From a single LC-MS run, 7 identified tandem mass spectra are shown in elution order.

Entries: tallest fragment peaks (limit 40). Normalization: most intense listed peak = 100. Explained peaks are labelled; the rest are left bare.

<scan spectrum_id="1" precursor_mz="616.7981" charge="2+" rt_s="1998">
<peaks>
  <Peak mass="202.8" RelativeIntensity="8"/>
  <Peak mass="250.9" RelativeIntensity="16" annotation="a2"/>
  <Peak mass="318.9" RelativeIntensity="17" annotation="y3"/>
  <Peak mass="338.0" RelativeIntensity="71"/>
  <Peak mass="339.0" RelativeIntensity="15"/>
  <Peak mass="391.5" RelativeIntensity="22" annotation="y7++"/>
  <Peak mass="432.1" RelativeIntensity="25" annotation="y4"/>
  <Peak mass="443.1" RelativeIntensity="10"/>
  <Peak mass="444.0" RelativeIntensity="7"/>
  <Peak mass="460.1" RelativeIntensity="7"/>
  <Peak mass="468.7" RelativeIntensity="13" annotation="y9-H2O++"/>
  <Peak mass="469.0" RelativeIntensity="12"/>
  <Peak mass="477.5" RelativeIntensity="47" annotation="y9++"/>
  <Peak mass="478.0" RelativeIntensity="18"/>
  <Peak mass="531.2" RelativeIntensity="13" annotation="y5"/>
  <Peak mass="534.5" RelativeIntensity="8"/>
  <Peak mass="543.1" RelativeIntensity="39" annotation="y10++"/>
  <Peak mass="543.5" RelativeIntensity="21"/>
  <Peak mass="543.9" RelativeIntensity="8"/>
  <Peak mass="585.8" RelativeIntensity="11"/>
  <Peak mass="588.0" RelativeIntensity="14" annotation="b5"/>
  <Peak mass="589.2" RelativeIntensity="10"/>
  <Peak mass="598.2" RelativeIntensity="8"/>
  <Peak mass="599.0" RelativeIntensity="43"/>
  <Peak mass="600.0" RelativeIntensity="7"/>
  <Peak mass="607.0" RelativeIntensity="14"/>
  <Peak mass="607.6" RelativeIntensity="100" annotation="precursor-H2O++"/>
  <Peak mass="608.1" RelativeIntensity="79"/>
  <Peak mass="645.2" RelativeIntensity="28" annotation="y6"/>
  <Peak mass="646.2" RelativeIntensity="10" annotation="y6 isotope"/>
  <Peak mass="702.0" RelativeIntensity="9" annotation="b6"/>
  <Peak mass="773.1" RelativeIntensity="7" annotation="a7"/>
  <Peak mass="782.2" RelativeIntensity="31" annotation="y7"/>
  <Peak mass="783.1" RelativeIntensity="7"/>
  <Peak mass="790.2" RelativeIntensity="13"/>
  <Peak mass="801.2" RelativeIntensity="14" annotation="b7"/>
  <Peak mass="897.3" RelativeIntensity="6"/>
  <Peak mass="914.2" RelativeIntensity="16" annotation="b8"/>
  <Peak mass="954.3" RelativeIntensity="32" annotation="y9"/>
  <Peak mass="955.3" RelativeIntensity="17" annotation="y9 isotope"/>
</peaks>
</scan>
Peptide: FMGDHNVLSGR, probability 0.90
Modifications: none
Cleavages seen: 7 of 10
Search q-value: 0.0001
Order not shown by the fragments: G3-D4, S9-R11

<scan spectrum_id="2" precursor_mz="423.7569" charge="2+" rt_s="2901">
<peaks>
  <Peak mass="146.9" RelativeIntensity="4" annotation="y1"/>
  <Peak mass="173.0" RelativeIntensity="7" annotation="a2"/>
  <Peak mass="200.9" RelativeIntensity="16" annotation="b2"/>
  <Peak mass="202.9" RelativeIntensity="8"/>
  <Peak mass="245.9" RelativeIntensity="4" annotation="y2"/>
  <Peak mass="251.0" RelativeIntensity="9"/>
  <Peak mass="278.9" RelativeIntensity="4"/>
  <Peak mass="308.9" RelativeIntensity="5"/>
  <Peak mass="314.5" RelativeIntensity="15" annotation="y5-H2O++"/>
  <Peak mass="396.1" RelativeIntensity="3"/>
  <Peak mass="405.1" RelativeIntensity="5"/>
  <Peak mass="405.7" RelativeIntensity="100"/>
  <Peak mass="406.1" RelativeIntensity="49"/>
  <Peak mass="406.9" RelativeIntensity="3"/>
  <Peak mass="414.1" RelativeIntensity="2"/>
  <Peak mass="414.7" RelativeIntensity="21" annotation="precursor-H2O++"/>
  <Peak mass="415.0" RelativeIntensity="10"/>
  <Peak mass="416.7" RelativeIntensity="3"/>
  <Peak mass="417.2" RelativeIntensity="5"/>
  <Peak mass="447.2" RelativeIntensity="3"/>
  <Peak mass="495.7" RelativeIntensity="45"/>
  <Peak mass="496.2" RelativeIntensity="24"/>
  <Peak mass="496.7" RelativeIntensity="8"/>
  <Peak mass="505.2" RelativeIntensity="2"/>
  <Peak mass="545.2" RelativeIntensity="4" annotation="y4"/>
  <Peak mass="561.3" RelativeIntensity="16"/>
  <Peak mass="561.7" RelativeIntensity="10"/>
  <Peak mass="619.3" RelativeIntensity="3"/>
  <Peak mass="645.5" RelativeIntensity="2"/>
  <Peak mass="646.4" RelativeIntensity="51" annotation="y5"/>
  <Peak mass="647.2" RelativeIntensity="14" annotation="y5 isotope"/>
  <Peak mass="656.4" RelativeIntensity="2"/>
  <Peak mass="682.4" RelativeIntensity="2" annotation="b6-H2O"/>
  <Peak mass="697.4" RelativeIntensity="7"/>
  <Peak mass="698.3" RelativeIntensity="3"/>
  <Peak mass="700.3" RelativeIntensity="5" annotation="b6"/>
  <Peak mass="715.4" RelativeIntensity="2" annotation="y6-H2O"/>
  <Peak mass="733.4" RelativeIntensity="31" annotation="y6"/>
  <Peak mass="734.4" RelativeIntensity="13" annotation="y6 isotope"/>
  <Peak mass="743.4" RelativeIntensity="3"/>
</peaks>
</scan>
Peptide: ISTWLVK, probability 0.98
Modifications: none
Cleavages seen: 5 of 6
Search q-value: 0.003
Order not shown by the fragments: W4-L5

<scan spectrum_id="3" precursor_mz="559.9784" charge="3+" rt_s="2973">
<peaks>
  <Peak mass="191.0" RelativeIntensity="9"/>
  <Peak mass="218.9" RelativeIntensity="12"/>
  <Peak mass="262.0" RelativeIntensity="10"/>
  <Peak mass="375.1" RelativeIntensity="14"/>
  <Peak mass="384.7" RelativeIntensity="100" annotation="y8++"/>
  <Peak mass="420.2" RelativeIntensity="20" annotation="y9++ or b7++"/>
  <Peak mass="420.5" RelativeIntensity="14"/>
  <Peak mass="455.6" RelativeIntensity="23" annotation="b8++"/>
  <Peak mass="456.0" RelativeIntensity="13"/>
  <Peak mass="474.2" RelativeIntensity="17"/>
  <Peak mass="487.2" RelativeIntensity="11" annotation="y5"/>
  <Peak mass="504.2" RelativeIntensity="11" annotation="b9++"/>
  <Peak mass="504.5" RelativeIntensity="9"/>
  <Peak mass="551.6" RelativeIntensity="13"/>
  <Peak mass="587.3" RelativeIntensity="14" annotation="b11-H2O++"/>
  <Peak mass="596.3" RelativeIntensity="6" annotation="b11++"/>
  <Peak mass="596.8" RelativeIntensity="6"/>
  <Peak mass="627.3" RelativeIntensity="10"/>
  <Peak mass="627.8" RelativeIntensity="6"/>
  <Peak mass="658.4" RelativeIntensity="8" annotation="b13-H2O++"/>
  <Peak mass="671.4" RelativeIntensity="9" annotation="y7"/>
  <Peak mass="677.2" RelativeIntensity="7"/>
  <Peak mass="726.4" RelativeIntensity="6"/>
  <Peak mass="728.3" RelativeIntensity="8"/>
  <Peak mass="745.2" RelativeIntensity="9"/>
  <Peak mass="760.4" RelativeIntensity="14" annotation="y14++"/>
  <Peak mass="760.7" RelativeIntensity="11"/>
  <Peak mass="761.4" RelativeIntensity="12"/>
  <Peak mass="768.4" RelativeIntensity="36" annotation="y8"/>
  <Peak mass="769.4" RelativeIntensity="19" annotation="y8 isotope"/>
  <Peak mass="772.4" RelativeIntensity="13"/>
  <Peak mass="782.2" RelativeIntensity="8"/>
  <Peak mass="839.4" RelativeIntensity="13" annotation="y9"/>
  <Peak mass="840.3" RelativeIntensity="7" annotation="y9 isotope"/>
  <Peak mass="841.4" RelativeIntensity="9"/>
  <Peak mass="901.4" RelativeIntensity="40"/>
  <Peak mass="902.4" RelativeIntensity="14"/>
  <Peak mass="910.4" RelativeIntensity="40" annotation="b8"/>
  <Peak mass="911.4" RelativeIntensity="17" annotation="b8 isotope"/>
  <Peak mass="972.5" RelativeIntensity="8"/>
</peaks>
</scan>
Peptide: SAYKPYEAPIAAAVVK, probability 0.90
Modifications: none
Cleavages seen: 5 of 15
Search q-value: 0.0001
Order not shown by the fragments: S1-A2, Y3-E7, I10-A11, A12-K16

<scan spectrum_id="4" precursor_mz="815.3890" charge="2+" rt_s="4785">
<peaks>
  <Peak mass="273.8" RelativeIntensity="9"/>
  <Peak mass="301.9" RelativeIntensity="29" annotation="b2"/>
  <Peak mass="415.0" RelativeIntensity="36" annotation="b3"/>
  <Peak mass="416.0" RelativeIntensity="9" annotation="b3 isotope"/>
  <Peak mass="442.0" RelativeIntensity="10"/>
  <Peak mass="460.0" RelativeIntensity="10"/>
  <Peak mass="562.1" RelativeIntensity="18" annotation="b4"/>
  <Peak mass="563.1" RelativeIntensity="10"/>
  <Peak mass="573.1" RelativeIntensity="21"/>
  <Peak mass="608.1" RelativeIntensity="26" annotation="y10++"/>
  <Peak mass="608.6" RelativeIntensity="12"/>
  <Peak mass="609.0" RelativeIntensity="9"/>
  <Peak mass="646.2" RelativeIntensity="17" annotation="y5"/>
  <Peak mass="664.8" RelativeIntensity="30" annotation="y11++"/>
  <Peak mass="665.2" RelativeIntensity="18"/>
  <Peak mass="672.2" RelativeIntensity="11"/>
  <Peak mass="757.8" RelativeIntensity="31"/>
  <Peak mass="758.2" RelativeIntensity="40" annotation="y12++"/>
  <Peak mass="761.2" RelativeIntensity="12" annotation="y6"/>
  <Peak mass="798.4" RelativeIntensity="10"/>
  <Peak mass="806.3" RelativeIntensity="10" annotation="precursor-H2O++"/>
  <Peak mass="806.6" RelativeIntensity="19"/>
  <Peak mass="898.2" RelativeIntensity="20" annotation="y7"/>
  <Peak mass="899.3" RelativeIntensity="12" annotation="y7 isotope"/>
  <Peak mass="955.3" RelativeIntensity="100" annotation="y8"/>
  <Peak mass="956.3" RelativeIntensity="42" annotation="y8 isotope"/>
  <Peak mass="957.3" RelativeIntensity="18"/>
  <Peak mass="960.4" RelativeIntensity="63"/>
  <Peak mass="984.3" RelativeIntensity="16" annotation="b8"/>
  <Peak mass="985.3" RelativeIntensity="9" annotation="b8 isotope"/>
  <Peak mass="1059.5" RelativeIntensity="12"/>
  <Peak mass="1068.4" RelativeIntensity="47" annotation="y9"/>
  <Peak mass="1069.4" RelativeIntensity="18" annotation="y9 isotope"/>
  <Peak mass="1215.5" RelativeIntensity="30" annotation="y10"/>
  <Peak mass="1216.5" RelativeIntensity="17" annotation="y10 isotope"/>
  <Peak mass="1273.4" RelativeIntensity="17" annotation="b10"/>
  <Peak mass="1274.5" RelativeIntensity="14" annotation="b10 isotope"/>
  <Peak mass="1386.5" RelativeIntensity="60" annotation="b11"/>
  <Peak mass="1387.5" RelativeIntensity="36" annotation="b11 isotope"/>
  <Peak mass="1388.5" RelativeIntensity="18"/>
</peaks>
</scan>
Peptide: DWLFIGHDC[Carbamidomethyl]ELPK, probability 0.99
Modifications: carbamidomethylation on C9
Cleavages seen: 10 of 12
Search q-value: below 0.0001
Order not shown by the fragments: C9-E10, P12-K13

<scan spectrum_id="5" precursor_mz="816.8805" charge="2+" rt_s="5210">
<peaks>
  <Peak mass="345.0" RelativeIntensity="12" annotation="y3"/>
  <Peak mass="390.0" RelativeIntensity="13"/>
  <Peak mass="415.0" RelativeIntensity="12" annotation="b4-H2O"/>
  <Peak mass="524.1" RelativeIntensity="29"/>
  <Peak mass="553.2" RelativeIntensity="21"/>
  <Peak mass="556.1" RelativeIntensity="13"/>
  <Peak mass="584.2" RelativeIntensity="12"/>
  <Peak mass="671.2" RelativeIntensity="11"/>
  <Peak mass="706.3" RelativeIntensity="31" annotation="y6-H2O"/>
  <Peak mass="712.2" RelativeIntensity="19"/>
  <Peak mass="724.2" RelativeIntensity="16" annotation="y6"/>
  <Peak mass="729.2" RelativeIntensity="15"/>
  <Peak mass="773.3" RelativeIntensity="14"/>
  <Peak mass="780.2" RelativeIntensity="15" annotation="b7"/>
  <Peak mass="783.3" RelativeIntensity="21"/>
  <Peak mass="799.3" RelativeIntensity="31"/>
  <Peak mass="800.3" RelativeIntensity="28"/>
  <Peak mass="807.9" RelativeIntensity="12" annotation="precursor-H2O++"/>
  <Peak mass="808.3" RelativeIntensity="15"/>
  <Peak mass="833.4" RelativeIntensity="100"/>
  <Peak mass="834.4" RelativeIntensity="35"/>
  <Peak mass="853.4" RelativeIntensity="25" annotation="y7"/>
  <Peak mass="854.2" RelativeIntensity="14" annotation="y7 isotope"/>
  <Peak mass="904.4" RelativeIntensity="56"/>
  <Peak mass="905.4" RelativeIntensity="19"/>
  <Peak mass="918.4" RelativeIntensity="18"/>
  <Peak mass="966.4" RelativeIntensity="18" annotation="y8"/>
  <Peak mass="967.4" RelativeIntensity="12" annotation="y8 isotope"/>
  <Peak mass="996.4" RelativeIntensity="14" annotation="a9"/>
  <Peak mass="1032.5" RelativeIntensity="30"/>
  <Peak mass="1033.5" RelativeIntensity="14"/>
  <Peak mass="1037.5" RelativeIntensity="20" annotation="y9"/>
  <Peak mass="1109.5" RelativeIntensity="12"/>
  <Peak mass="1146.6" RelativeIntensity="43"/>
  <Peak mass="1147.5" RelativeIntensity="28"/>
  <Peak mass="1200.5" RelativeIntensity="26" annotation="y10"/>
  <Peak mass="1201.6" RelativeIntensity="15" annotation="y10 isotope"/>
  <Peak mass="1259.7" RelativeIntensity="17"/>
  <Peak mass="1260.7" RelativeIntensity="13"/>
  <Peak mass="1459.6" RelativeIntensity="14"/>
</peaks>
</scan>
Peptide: DMSVYALEDYTAVR, probability 0.90
Modifications: none
Cleavages seen: 6 of 13
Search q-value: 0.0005
Order not shown by the fragments: D1-V4, D9-T11, A12-R14

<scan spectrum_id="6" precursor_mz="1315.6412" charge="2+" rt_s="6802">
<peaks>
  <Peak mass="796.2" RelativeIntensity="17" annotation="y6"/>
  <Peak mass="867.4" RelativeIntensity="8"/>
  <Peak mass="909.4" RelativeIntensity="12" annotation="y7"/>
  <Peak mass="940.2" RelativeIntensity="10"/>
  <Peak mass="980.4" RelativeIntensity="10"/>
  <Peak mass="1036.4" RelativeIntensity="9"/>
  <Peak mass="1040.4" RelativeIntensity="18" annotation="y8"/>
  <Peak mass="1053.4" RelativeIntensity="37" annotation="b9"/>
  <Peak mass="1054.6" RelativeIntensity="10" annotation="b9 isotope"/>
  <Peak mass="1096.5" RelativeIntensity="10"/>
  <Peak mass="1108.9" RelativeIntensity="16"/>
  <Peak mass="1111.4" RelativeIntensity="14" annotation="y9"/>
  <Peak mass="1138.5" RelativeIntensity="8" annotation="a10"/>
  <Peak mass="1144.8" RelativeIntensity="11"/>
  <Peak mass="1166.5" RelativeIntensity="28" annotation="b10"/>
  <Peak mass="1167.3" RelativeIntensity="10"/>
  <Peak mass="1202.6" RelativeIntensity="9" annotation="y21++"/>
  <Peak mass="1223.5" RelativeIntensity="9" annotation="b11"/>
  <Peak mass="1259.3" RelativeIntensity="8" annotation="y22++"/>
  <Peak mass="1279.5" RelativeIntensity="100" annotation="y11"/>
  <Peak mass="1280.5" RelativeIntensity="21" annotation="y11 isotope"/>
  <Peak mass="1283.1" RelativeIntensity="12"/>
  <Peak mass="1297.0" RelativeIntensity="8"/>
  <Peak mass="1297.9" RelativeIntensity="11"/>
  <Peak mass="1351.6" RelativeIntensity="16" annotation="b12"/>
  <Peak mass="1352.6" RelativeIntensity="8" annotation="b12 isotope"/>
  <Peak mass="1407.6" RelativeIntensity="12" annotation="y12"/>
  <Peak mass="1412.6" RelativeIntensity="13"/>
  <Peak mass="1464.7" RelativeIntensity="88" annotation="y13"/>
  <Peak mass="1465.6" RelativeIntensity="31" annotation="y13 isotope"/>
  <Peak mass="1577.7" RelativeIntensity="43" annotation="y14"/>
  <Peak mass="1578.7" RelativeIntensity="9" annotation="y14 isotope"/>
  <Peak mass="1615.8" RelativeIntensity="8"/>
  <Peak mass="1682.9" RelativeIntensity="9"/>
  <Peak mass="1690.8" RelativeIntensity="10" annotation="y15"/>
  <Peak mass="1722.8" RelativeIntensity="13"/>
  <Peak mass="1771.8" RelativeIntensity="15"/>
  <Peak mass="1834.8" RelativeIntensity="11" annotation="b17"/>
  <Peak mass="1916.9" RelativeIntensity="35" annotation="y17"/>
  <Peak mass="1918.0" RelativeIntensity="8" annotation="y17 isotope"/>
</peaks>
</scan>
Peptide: ILGWDEPEIIGQPAAMIFTEEDR, probability 0.99
Modifications: none
Cleavages seen: 12 of 22
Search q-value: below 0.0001
Order not shown by the fragments: G3-E6, P7-E8, P13-A14, F18-R23

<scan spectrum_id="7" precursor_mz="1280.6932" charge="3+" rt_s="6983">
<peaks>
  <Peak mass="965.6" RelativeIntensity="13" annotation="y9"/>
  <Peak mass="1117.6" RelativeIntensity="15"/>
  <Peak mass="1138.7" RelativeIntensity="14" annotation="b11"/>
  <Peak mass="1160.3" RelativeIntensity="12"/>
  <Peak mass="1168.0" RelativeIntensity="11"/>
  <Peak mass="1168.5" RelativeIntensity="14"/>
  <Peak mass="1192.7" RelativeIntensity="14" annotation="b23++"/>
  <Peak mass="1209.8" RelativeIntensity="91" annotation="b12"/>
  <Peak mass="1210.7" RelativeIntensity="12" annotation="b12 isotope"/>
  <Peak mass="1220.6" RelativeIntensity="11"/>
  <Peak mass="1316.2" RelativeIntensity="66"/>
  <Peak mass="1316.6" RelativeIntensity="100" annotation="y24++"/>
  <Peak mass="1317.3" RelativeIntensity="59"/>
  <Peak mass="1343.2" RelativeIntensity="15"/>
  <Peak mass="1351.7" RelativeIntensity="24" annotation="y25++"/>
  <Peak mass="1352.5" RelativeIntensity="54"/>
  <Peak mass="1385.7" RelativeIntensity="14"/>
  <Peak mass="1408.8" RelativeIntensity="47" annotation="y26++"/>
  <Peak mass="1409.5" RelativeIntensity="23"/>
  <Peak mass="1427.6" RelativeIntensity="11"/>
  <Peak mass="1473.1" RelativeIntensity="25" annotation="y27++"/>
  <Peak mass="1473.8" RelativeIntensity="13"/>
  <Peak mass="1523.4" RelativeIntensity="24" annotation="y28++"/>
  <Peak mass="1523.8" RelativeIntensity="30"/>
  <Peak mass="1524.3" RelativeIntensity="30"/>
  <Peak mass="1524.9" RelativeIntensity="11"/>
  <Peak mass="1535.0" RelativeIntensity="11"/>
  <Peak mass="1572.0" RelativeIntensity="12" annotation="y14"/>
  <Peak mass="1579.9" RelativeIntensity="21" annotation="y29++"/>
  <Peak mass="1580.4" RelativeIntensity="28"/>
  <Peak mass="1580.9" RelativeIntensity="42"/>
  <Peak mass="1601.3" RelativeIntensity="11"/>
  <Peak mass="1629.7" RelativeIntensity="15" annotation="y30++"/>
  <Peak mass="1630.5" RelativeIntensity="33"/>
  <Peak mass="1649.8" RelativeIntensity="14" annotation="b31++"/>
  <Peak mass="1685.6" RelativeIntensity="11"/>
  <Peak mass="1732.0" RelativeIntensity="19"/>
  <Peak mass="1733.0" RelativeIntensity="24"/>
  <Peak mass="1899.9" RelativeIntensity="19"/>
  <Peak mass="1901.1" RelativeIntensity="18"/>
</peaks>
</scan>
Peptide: LTPDGVVLTEIAPGVDLQSHILDQSEFPLIVAPDLK, probability 0.90
Modifications: none
Cleavages seen: 11 of 35
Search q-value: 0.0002
Order not shown by the fragments: L1-V6, P13-L22, Q24-F27, P28-V31, A32-K36

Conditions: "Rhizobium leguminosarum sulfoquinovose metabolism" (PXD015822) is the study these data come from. Sample: Rhizobium cf. leguminosarum. The sample: material: whole cell lysate; treatment: sulfoquinovose. Protease for the digest: trypsin. The instrument in this experiment was LTQ Orbitrap Elite; ions were fragmented by CID. Low-resolution MS/MS; allow 0.5 m/z on fragment masses.